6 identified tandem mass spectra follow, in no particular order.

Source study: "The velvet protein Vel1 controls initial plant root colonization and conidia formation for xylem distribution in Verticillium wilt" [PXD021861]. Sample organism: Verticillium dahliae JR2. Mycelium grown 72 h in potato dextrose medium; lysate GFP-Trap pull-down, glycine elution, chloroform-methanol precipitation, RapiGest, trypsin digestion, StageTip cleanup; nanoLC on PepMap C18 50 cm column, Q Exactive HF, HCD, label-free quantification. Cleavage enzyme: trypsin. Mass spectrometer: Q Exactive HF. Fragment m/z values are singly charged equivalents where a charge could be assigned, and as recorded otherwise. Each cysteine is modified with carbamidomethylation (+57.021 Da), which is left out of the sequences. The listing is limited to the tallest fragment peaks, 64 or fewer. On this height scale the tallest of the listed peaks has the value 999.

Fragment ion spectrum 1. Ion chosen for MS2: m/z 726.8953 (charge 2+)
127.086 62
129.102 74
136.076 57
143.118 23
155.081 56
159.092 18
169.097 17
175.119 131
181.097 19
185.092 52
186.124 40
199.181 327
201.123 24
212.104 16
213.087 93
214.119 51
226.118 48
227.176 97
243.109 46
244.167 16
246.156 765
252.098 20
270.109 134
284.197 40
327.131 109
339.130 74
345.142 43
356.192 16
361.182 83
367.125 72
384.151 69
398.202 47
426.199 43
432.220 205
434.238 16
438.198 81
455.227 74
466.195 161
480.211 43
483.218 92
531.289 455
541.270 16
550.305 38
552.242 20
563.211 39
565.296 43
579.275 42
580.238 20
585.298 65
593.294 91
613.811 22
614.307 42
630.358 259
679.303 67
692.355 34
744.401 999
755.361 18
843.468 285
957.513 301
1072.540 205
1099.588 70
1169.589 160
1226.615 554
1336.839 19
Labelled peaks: 744.401 = y7, 246.156 = y2, 1226.615 = y12, 531.289 = y5, 199.181 = a2, 957.513 = y9, 843.468 = y8, 630.358 = y6, 1072.540 = y10, 432.220 = y4, 1169.589 = y11, 270.109 = internal-GPD, 175.119 = y1, 327.131 = internal-PDN, 227.176 = b2, 213.087 = internal-PD, 593.294 = b6-NH3, 361.182 = y3, 384.151 = internal-GPDN, 585.298 = y11^2, 127.086 = internal-GP-CO, 155.081 = internal-GP, 185.092 = internal-PD-CO, 214.119 = internal-NV, 426.199 = internal-PDNV, 186.124 = internal-NV-CO, 284.197 = b3, 613.811 = y12^2
Putative peptide: LLGPDNVNVVADAR
Certainty: 99%
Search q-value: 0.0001
Residues whose order the peaks leave open: none

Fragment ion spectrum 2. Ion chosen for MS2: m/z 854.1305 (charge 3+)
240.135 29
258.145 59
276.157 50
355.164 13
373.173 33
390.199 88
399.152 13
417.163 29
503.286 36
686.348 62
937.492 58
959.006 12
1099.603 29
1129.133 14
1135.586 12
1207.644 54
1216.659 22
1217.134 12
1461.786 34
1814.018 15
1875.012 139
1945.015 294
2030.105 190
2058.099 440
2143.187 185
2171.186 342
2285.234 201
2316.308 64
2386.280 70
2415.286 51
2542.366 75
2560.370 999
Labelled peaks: 2560.370 = p, 2058.099 = b20, 2171.186 = b21, 1945.015 = b19, 2285.234 = b22, 2030.105 = a20, 2143.187 = a21, 390.199 = y3, 2316.308 = y22, 686.348 = b6, 258.145 = y2-H2O, 937.492 = b18^2, 1207.644 = b23^2, 276.157 = y2, 503.286 = y4, 1461.786 = b14, 373.173 = y3-NH3, 417.163 = b4, 1099.603 = y10, 399.152 = b4-H2O, 1135.586 = b11
Putative peptide: [Acetyl]-SDTAIRPPPSAVARPVSEALLNEK
Certainty: 90%
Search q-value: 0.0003
Residues whose order the peaks leave open: S1-D2, T3-A4, I5-R6, P7-A11, V12-R14, P15-E18

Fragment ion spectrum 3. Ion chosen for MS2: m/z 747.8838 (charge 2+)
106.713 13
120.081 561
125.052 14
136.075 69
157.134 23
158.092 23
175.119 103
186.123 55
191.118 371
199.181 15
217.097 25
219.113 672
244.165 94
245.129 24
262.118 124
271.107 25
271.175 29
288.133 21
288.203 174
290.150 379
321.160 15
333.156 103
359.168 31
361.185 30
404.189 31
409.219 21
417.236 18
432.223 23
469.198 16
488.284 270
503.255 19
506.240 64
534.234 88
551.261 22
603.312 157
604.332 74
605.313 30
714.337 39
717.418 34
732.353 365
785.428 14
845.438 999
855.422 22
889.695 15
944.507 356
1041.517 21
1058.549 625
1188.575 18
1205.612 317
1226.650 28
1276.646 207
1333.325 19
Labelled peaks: 845.438 = y7, 219.113 = b2, 1058.549 = y9, 120.081 = imm F, 290.150 = b3, 191.118 = a2, 732.353 = y6, 944.507 = y8, 1205.612 = y10, 488.284 = y4, 1276.646 = y11, 288.203 = y2, 603.312 = y5, 262.118 = internal-FN, 333.156 = internal-AFN, 175.119 = y1, 534.234 = b5-NH3, 714.337 = y6-H2O, 361.185 = internal-FNV, 271.175 = y2-NH3, 432.223 = internal-AFNV, 158.092 = y1-NH3, 551.261 = b5, 1041.517 = y9-NH3
Putative peptide: FAAFNVLEDAELR
Certainty: 99%
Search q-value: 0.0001
Residues whose order the peaks leave open: F1-A2, A10-E11

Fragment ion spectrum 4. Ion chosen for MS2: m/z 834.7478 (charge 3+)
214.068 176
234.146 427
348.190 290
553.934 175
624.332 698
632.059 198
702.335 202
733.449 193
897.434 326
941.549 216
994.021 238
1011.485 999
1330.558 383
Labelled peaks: 1011.485 = y8, 624.332 = y5, 234.146 = y2, 897.434 = y7, 348.190 = y3, 702.335 = b7
Putative peptide: GGPFTEIVESDIFVNCIYLNSK
Certainty: 90%
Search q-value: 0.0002
Residues whose order the peaks leave open: G1-I7, V8-V14, C16-I17, Y18-L19, S21-K22

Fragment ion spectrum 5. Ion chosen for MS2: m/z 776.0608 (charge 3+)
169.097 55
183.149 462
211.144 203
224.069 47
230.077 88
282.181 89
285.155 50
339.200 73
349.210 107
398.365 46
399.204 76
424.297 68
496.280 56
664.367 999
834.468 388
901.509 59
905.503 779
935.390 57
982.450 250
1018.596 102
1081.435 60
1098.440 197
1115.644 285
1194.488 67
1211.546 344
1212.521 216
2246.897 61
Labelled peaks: 664.367 = y6, 905.503 = y9, 183.149 = internal-LP-CO, 834.468 = y8, 1211.546 = b10, 1115.644 = y11, 211.144 = internal-LP, 1098.440 = b9, 349.210 = y3, 1018.596 = y10, 282.181 = internal-PIA, 230.077 = b2, 339.200 = internal-PIAG, 1194.488 = b10-NH3, 1081.435 = b9-NH3, 935.390 = b8, 496.280 = y4, 169.097 = internal-PA
Putative peptide: NDPDLNHEYLPIAGLPAFTTK
Certainty: 99%
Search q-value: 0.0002
Residues whose order the peaks leave open: N1-D2, P3-E8, G14-L15, P16-A17, T19-K21

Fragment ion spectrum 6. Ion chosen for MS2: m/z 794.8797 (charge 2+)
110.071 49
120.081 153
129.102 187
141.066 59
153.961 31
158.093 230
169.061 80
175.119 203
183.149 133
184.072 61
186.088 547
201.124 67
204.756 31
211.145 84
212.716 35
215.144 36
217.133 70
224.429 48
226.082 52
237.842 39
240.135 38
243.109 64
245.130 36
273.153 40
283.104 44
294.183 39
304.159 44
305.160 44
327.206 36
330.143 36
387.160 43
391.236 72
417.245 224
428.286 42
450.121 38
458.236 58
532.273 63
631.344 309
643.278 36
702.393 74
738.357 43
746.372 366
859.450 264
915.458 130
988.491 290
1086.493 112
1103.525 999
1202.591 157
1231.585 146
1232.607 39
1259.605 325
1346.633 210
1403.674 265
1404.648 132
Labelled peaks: 1103.525 = y9, 186.088 = b2, 746.372 = y6, 1259.605 = y11, 631.344 = y5, 988.491 = y8, 1403.674 = y13, 859.450 = y7, 158.093 = a2, 417.245 = y3, 1346.633 = y12, 175.119 = y1, 1202.591 = y10, 1086.493 = y9-NH3, 169.061 = b2-NH3, 243.109 = b3, 532.273 = y4, 226.082 = b3-NH3, 304.159 = y2, 387.160 = b5, 330.143 = b4
Putative peptide: NAGSGVDEIDVDLER
Certainty: 99%
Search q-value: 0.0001
Residues whose order the peaks leave open: N1-A2